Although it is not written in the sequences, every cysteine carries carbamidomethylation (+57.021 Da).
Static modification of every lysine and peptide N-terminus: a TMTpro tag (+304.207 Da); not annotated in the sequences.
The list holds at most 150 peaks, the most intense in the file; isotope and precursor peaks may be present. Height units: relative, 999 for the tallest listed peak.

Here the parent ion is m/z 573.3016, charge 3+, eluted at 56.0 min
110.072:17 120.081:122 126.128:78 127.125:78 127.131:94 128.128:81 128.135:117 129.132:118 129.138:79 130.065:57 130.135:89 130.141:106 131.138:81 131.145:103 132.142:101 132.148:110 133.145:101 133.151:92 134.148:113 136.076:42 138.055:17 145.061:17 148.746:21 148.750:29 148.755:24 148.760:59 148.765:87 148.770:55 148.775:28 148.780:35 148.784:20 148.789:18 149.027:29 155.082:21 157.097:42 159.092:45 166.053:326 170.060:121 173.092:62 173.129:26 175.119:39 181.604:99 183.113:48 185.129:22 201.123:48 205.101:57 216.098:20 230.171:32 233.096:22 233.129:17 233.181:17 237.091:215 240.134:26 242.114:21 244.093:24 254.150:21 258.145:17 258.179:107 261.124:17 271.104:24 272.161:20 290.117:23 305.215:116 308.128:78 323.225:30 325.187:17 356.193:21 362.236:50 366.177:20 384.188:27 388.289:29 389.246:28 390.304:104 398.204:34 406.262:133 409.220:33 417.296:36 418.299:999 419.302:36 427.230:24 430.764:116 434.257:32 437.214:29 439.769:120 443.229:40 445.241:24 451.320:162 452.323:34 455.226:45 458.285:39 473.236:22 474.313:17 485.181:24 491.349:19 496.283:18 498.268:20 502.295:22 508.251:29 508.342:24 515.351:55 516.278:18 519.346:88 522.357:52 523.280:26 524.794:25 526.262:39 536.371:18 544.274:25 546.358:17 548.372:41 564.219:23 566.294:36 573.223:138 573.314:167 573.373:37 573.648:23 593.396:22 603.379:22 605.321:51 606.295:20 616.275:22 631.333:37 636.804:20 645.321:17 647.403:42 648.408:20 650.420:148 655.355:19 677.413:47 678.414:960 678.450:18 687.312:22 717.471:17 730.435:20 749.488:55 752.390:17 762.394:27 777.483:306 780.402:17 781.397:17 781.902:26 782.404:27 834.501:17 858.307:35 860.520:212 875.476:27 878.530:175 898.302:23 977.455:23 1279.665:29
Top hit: LPYVTMGSGSLAAM[+15.9949]
Confidence in the match: high, 99%
Formula: C69[13C]7H125N15[15N]2O23S2 | Bond coverage: 8 of 13 | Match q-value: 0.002 | Source protein: Proteasome subunit beta type-7 (Psmb7, P70195) | Neutral mass: 1716.883 Da
Matched peaks: b1 (418.299); b3 (678.414); y1 (166.053); b4 (777.483); y2 (237.091); b5-H2O (860.520); b5 (878.530); a3 (650.420); tag reporter (129.132); tag reporter (128.135); intact tag (305.215); tag reporter (134.148); tag reporter (132.148); tag reporter (130.141); a1 (390.304); tag reporter (131.145); tag reporter (132.142); tag reporter (133.145); tag reporter (127.131); tag reporter (133.151); tag reporter (130.135); tag reporter (128.128); tag reporter (131.138); tag reporter (129.138); y3 (308.128); tag reporter (126.128); tag reporter (127.125); y2-CH4SO (173.092); int. TM-CO (205.101); a4 (749.488); b2 (515.351); int. VT-H2O (183.113); int. VT (201.123); Y immonium (136.076); b1 13C (419.302); b10-H2O (1279.665); int. GSL-H2O (240.134); int. VT-CO (173.129); y3-H2O (290.117); int. TM (233.096); int. LA (185.129); int. SLA-H2O (254.150); int. SLA (272.161); int. GSL (258.145); y8-CH4SO (645.321); int. PY-CO (233.129); int. GS (145.061); int. PY (261.124)

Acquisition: The analysed material came from Mus musculus. The digest was prepared with trypsin. Run on Orbitrap Eclipse, fragmented with HCD.